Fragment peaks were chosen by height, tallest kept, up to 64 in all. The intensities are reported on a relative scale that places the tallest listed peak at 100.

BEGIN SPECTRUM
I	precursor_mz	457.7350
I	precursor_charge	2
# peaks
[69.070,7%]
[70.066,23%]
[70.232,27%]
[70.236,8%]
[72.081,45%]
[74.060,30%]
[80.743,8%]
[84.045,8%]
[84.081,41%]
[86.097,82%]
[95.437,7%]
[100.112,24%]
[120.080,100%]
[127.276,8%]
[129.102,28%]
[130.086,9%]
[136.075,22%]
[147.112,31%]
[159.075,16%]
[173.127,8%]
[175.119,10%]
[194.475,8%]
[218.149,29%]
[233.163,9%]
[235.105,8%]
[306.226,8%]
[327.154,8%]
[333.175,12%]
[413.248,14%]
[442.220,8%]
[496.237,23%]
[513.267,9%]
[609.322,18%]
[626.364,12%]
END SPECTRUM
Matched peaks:
y1+: 147.112
y2+: 218.149
y3+: 333.175
y4+: 496.237
y5+: 609.322
b2+: 159.075
y1-H2O+: 129.102
y1-NH3+: 130.086
a1+: 74.060
immonium K-NH3: 84.081
immonium L/I: 86.097
immonium F: 120.080
immonium Y: 136.075
Peptide matches:
#1 TGFIYDAK 99%
Modified residues: none
Error: +1.0 ppm
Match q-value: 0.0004
Taxon: Flavobacterium johnsoniae
Precursor neutral mass: 913.455 Da

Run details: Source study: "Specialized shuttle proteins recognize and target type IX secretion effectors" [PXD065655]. Organism: Flavobacterium johnsoniae. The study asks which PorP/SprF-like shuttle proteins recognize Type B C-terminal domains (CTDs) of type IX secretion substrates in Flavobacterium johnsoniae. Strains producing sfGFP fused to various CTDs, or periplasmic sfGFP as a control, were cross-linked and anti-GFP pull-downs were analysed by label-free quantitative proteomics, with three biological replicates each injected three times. Sample details: strain: CJ1827 (streptomycin-resistant derivative of ATCC 17061); material: cell lysate; medium: Casitone Yeast Extract (CYE); extract: anti-GFP co-immunoprecipitation after DSSO cross-linking. Protein cleavage by trypsin. What were the spectra measured on? Q Exactive Plus. Charge deconvolution was applied to those fragments whose charge was readable.